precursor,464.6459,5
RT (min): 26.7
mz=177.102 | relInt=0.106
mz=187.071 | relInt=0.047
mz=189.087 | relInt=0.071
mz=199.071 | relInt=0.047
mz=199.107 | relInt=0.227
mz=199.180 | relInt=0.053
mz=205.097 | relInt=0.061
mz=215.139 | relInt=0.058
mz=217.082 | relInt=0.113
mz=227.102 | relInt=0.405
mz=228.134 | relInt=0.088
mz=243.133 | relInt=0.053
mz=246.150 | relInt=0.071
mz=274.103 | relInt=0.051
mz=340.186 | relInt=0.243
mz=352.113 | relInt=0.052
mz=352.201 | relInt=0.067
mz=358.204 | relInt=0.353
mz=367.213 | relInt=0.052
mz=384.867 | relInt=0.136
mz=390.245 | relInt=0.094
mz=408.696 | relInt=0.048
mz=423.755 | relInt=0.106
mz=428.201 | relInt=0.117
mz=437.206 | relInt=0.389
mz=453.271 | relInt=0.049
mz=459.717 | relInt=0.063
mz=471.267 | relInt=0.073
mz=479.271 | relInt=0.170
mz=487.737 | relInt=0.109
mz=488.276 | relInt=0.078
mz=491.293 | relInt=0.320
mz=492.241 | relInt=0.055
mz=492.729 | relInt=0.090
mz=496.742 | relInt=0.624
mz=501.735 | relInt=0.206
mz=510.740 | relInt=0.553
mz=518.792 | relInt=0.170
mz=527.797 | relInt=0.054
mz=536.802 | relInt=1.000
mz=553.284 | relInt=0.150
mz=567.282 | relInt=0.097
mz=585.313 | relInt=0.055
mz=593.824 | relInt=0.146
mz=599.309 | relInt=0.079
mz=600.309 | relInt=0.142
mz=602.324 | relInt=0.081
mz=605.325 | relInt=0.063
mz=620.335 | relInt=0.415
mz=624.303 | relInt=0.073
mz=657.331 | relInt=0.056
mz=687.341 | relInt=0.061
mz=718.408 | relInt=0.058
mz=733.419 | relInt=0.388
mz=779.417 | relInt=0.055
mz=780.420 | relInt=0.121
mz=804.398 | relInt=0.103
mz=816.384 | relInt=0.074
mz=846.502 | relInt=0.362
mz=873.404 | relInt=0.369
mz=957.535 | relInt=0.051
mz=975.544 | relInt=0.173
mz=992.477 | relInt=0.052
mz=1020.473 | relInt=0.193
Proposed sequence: RKGEESEGFLNPELLETSRK, very strong
Modified residues: none
Chemical formula: C99H163N29O35
Theoretical neutral mass: 2318.1866 Da
Precursor mass error: +2.8 ppm
Matched intensity: 79%
Cleavages seen: 14 of 19
Source protein: E3 ubiquitin-protein ligase RBBP6 (RBBP6, Q7Z6E9)
Residues: 940-959
Protein's organism: Homo sapiens
Observed mass: 2318.193 Da
Order not shown by the fragments: R1-E4, S18-K20
Labelled peaks:
y3	390.245
y4	491.293
y4²⁺	246.150
y5	620.335
y6	733.419
y6²⁺	367.213
y7	846.502
y7²⁺	423.755
y8	975.544
y8²⁺	488.276
y9²⁺	536.802
y9³⁺	358.204
y10²⁺	593.824
b4	471.267
b5	600.309
b6	687.341
b7	816.384
b7²⁺	408.696
b8	873.404
b8²⁺	437.206
b9	1020.473
b9²⁺	510.740
b10²⁺	567.282
b11²⁺	624.303
y5-H2O	602.324
y8-H2O	957.535
y8-H2O²⁺	479.271
y9-H2O²⁺	527.797
y10-NH3²⁺	585.313
b8-H2O²⁺	428.201
b9-H2O²⁺	501.735
a9	992.477
int(GF-CO)	177.102
int(GE)	187.071
int(TS)	189.087
int(ES-H2O)	199.071
int(PE-CO)	199.107
int(GF)	205.097
int(EL-CO)	215.139
int(ES)	217.082
int(PE)	227.102
int(LN)	228.134
int(EL)	243.133
int(SEG)	274.103
int(PEL)	340.186
int(PELL)	453.271

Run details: In terms of species, the sample is from Homo sapiens. Conditions of this sample: strain: HEK293T; material: cells. Proteins were digested with trypsin. The data were collected using HCD fragmentation.